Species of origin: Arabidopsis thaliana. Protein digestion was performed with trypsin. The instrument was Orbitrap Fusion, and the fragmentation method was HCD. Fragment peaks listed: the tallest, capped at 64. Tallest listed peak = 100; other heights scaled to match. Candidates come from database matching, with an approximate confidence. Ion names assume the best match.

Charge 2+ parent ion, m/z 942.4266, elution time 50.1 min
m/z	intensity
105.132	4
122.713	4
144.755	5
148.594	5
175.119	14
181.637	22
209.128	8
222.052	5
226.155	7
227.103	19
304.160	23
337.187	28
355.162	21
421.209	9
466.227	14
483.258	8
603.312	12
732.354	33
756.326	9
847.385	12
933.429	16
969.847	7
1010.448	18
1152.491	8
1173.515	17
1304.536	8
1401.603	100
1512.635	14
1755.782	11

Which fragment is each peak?
y1 (175.119), y2 (304.160), y5 (603.312), y6 (732.354), y7 (847.385), y8 (1010.448), y9 (1173.515), y10 (1304.536), y11 (1401.603), y14 (1755.782), b2 (226.155), b4 (483.258), b9 (1152.491), y12-NH3 (1512.635), y12-H2O++ (756.326), b2-NH3 (209.128), b3-H2O (337.187), b4-NH3 (466.227), prec-H2O++ (933.429), internal-PE (227.103), internal-PEQ (355.162)

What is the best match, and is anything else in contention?
KPEQPMYYDEGLEER (99%)

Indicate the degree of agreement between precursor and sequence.
Theory gives m/z 942.4276; the error is then -1.1 ppm.